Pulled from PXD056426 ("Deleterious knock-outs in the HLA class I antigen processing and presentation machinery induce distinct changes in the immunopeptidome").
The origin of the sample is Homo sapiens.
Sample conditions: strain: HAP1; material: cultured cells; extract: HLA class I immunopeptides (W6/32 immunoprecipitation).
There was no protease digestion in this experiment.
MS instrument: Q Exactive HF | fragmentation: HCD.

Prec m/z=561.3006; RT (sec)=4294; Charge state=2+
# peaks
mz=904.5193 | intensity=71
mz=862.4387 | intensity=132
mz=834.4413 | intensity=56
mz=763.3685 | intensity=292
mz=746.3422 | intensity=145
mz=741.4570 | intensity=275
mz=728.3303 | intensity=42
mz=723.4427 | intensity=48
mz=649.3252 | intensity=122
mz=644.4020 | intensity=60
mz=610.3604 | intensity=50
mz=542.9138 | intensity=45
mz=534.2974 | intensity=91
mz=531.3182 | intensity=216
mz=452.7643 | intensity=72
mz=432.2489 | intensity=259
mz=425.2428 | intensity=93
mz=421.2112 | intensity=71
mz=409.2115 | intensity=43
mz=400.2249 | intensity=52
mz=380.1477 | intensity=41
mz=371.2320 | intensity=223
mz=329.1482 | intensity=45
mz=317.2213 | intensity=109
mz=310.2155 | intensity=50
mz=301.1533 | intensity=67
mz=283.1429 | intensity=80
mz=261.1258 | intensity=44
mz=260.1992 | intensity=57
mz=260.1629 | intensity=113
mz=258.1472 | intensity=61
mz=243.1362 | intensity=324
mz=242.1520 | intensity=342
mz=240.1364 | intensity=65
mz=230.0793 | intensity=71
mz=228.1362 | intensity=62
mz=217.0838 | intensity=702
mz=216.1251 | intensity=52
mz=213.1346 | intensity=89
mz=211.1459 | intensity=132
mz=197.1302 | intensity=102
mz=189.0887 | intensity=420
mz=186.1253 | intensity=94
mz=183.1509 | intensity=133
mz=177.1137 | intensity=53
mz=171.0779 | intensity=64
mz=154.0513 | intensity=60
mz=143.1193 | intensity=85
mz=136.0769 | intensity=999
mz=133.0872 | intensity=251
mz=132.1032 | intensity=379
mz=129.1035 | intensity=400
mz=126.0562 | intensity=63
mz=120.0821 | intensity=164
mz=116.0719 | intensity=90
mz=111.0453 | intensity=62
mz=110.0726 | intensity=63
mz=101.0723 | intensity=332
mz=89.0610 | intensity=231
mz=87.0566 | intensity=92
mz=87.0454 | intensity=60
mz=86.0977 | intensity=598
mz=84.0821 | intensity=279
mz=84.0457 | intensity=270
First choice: KEYLDNVQL
Posterior probability: 99%
Alternatives: none
Precursor error: +9.1 ppm | Species: Homo sapiens | Residues the ladder does not order: K1-E2
Peak assignments: 136.0769 is imm Y, 86.0977 is imm L/I, 132.1032 is y1, 242.1520 is y2-18, 101.0723 is imm Q, 243.1362 is y2-17, 763.3685 is b6, 84.0821 is imm K-17, 84.0457 is imm E-18, 746.3422 is b6-17, 862.4387 is b7, 649.3252 is b5, 260.1629 is y2, 87.0566 is imm N, 534.2974 is b4, 421.2112 is b3, 240.1364 is b2-18, 258.1472 is b2, 834.4413 is a7, 329.1482 is int. DNV